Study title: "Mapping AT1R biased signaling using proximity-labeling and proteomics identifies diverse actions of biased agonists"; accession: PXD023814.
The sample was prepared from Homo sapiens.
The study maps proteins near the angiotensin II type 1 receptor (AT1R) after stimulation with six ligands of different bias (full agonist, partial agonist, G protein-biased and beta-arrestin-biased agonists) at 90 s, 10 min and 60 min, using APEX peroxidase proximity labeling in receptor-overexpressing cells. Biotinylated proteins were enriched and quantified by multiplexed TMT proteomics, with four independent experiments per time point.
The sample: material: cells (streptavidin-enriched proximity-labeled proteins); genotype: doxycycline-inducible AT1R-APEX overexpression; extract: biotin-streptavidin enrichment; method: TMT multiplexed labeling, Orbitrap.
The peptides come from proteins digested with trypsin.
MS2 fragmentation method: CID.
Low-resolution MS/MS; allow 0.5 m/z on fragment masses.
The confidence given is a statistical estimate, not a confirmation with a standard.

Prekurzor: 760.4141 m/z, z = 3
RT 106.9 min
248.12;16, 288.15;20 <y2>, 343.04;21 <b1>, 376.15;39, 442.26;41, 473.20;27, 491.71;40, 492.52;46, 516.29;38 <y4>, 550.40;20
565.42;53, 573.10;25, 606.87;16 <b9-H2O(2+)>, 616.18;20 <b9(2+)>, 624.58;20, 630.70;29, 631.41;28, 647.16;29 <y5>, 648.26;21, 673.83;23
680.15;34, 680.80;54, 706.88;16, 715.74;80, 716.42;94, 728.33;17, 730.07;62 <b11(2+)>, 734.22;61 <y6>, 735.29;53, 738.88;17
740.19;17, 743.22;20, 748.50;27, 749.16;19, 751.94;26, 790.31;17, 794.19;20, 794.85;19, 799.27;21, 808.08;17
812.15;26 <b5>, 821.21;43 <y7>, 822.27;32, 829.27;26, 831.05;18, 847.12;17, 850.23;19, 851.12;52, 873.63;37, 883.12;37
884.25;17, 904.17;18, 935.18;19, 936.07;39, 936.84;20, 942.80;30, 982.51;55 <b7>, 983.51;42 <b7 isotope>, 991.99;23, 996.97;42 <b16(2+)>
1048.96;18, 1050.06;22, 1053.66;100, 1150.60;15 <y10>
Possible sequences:
* [TMT6plex]-LNNLQAVFTDLSSMDLIR	99%
Mods: a TMT 6/10/11-plex tag on the N-terminus; Molecular formula: C97[13C]4H168N25[15N]O31S; Matched intensity: 24%; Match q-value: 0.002; Source protein: Dedicator of cytokinesis protein 5 (DOCK5, Q9H7D0); Species: Homo sapiens; Observed mass: 2278.220 Da; Order not fixed by the main ion series: N2-Q5, A6-V7, D10-L11, D15-L16, I17-R18